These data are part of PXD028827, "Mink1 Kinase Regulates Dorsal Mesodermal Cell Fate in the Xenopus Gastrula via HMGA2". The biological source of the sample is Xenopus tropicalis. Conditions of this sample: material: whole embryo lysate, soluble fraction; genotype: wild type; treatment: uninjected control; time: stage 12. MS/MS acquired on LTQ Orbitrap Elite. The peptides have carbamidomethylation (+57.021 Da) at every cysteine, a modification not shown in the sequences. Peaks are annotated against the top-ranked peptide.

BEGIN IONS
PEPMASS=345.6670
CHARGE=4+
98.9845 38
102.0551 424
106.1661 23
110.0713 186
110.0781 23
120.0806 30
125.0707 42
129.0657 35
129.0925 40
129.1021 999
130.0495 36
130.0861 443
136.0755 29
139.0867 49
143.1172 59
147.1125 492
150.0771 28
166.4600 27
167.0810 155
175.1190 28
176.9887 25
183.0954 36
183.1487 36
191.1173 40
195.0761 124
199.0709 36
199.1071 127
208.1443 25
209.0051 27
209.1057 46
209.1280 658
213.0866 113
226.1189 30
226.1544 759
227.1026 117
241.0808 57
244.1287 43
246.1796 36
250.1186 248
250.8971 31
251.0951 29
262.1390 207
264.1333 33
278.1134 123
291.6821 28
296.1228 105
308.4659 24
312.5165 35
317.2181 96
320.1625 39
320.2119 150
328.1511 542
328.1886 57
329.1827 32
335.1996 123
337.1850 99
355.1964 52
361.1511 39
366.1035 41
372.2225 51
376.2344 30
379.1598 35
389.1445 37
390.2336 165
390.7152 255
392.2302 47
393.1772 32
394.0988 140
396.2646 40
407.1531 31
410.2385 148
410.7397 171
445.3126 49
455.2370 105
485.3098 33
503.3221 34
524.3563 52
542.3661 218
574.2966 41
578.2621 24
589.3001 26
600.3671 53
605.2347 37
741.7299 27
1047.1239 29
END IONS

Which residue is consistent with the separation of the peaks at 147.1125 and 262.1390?
The gap is 115.0265, which matches aspartate (D), residue mass 115.0269.

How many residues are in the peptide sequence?
Peptide length = 11 residues.

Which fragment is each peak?
129.1021  y1-18
226.1544  b2
209.1280  b2-17
147.1125  y1
130.0861  y1-17
102.0551  E immonium
262.1390  y2
390.2336  y3
394.0988  int ES(+79.97)P
335.1996  y6-98^2
337.1850  b3-18
600.3671  y5
355.1964  b3
372.2225  y3-18
244.1287  y2-18
503.3221  y4
485.3098  y4-18
291.6821  y5-18^2
208.1443  b2-18

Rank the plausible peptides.
KPEEES(+79.97)PLKDK (confidence 99%)

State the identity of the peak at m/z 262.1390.
The ion at m/z 262.1390 is y2, corresponding to the last 2 residues (DK), charge 1+.

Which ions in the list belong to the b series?
b2 and b3.

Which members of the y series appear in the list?
y1, y2, y3, y4 and y5.